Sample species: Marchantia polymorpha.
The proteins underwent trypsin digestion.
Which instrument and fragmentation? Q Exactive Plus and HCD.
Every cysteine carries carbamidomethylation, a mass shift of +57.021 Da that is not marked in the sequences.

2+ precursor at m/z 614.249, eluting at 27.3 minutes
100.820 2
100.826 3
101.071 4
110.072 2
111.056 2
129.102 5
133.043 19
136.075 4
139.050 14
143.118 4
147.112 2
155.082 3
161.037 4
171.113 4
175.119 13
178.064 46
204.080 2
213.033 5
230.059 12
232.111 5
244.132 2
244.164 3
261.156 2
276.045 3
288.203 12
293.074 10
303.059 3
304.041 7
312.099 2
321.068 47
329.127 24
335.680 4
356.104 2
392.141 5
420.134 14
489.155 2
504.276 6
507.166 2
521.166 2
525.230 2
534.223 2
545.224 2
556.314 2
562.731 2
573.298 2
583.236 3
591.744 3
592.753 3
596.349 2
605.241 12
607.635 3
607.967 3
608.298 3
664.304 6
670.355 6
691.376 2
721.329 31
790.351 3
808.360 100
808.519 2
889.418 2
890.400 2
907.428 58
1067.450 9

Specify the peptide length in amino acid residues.
Residue count: 10.

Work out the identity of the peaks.
* 175.119 = y1
* 288.203 = y2
* 504.276 = y4
* 664.304 = y5
* 721.329 = y6
* 808.360 = y7
* 907.428 = y8
* 1067.450 = y9
* 321.068 = b2
* 420.134 = b3
* 507.166 = b4
* 790.351 = y7-H2O
* 889.418 = y8-H2O
* 890.400 = y8-NH3
* 525.230 = y9-H2O 2+
* 303.059 = b2-H2O
* 489.155 = b4-H2O
* 133.043 = a1
* 293.074 = a2
* 392.141 = a3
* 605.241 = parent-H2O 2+

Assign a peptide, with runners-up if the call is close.
CCVSGCSEIR (confidence 0.99)

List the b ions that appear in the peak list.
b2, b3 and b4.

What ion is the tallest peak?
The peak at m/z 808.360 is the ion y7, which here means the last 7 residues (SGCSEIR), charge 1+.

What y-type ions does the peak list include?
y1, y2, y4, y5, y6, y7, y8 and y9.